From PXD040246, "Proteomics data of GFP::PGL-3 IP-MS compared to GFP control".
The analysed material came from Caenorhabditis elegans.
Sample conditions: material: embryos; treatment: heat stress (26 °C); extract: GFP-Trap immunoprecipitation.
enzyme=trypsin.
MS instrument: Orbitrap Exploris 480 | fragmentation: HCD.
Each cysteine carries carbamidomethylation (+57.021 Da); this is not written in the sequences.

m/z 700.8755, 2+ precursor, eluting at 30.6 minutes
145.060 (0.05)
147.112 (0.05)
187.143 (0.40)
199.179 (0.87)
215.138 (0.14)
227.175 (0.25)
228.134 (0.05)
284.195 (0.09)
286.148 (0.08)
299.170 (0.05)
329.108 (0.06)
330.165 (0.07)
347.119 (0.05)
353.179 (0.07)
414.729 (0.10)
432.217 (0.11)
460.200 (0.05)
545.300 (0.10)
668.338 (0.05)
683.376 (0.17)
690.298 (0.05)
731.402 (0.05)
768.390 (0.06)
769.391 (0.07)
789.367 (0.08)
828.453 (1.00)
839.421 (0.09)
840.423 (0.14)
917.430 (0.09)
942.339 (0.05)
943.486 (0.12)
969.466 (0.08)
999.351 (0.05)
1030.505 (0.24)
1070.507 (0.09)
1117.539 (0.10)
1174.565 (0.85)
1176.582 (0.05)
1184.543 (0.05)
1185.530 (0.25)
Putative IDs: {"LIGSSDPSVIQER": "confident, 99%"}
Mods: none; Molecular formula: C59H101N17O22; Monoisotopic mass: 1399.7307 Da; Precursor mass error: +4.1 ppm; Protein's organism: Caenorhabditis elegans; Order not shown by the fragments: S8-V9, Q11-R13
Peak labels: 145.060 -> internal GS, 199.179 -> a2, 227.175 -> b2, 284.195 -> b3, 286.148 -> y2-H2O, 347.119 -> internal GSSD, 414.729 -> y7^2, 432.217 -> y3, 545.300 -> y4, 731.402 -> y6, 828.453 -> y7, 943.486 -> y8, 1030.505 -> y9, 1117.539 -> y10, 1174.565 -> y11